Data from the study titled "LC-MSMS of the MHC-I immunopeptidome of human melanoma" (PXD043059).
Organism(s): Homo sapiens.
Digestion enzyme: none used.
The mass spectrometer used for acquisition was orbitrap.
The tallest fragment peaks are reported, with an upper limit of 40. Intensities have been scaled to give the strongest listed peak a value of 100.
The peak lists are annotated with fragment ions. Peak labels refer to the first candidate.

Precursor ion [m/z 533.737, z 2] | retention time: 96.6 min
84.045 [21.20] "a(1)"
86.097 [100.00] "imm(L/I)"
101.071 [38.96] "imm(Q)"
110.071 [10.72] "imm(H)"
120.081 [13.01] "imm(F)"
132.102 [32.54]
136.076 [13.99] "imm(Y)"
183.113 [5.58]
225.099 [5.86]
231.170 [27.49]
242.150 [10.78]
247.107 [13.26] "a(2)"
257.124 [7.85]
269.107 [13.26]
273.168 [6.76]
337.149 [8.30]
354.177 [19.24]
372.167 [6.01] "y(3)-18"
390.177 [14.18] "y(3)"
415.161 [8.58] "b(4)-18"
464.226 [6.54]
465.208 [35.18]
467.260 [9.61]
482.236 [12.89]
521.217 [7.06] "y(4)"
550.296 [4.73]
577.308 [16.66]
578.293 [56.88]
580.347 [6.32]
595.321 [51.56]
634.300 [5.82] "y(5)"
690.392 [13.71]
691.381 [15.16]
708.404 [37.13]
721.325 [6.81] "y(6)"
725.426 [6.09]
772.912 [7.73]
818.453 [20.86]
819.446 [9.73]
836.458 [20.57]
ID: (-17.03)-QYASLMHSF
Conf.: almost certain, 99%
Share of listed intensity explained: 36%
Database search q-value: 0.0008
Taxon: Homo sapiens
Observed mass: 1065.459 Da
Order taken from the database: Q1-A3, H7-F9